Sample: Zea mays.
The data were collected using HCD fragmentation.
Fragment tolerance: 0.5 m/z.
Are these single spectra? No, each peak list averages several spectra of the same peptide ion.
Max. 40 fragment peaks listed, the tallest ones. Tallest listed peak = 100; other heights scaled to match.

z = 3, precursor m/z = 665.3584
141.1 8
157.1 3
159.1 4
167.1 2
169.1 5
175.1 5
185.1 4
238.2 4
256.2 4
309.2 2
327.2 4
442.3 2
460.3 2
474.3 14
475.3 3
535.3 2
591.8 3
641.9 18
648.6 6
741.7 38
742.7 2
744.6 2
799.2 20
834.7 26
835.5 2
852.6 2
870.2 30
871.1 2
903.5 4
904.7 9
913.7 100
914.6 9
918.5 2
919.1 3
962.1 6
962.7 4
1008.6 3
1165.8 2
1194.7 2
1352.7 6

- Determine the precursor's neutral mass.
  1993.053 Da, where the mass equals 3 times (m/z − 1.00728).

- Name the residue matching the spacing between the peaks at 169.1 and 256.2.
  The residue matching the gap of 87.1 is serine (S), residue mass 87.0.

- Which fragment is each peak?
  [(175.1, "y1 +R"), (474.3, "y3 +WL"), (591.8, "y10 2+"), (648.6, "y11 2+ +L"), (741.7, "y12 2+ +W"), (799.2, "y13 2+ +D"), (834.7, "y14 2+ +A"), (870.2, "y15 2+ +A"), (913.7, "y16 2+ +S"), (962.1, "y17 2+ +P"), (641.9, "y17 3+"), (169.1, "b2 +AP"), (256.2, "b3 +S"), (327.2, "b4 +A"), (157.1, "y1-H2O"), (1165.8, "y10-NH3"), (904.7, "y16-H2O 2+"), (238.2, "b3-H2O"), (309.2, "b4-H2O"), (141.1, "a2"), (159.1, "immonium W"), (475.3, "y3 iso1")]

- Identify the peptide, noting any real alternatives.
  APSAADWLLRPAGVDWLR
Probability: 0.99
Also possible: none

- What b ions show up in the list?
  b2, b3 and b4.

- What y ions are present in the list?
  y1, y3, y10, y11, y12, y13, y14, y15, y16 and y17.

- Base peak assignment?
  m/z 913.7 corresponds to y16 2+, i.e. the last 16 residues (SAADWLLRPAGVDWLR), charge 2+.

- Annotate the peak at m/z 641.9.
  You are looking at y17 3+ at m/z 641.9, which corresponds to the last 17 residues (PSAADWLLRPAGVDWLR), charge 3+.